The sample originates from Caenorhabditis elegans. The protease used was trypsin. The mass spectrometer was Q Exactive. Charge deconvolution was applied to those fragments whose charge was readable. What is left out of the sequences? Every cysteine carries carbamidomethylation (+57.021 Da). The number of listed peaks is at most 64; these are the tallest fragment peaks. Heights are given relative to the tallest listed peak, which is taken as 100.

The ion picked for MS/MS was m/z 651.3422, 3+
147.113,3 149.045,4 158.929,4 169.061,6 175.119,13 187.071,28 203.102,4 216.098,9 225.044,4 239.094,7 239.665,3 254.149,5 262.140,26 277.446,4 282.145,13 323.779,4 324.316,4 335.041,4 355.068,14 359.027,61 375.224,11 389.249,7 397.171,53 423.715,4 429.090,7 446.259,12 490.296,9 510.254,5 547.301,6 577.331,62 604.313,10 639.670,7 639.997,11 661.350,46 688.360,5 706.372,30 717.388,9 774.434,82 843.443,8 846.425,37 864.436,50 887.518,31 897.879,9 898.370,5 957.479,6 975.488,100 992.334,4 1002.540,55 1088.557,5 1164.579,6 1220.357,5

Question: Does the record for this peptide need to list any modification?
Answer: Affirmative: cyclisation to pyroglutamate on the N-terminus.

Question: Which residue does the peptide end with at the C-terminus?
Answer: Arginine, symbol R.

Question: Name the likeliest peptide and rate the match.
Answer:
1) (-17.03)-QLIEHIGSNLGTESTTIR	99%

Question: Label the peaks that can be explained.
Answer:
y1+: 175.119
y3+: 389.249
y8-H2O++: 423.715
y4+: 490.296
y5+: 577.331
b5+: 604.313
b13++: 688.360
y6+: 706.372
b6+: 717.388
b8-H2O+: 843.443
y8-H2O+: 846.425
y8+: 864.436
b9-H2O+: 957.479
b9+: 975.488
b10+: 1088.557

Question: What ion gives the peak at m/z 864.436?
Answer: The peak at m/z 864.436 belongs to y8+, i.e. the last 8 residues (GTESTTIR), charge 1+.

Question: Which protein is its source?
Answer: TruB_N domain-containing protein (CELE_Y43B11AR.3, Q9N3X3), residues 231 to 248.